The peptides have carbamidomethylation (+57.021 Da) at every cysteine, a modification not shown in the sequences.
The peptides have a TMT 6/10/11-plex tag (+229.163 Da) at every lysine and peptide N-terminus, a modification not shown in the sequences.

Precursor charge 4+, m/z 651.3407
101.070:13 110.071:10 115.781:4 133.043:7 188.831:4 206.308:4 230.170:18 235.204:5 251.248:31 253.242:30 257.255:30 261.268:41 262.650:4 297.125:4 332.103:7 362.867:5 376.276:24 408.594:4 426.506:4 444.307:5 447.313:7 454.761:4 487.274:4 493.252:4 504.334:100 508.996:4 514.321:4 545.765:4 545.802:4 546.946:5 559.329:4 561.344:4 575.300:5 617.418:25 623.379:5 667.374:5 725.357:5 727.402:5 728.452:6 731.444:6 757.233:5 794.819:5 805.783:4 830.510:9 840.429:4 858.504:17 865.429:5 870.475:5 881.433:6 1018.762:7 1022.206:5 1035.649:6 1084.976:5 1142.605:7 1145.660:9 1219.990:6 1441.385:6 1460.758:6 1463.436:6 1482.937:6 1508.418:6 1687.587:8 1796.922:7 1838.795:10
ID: MREIVHM[Oxidation]QAGQCGNQIGAK [very likely, 85%] or something unlisted [long shot, 15%]
Modified residues: oxidation on M7
Calculated monoisotopic mass: 2601.3344 Da
Error: -0.3 ppm
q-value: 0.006
Neutral mass: 2601.334 Da
Residues the ladder does not order: M1-V5, H6-M7, Q8-Q15
Labelled peaks: imm(Q) (101.070), imm(H) (110.071), imm(C(cam)) (133.043), whole tag (230.170), internal CGN (332.103), y1 (376.276), y2 (447.313), y3 (504.334), y4 (617.418), y5-NH3 (728.452), a5 (830.510), b5 (858.504), b7 (1142.605), y12 (1460.758)

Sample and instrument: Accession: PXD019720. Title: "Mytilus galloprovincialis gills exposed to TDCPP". Material from Mytilus galloprovincialis was analysed. Sample conditions: run type: fraction series; material: gills; mixed conditions: control, solvent control (acetone) and TDCPP 10 µg/L at 7 and 28 days; extract: high pH reversed-phase peptide fraction; fraction: fraction 7. Proteins were proteolysed with trypsin. Acquisition was done on LTQ Orbitrap Elite.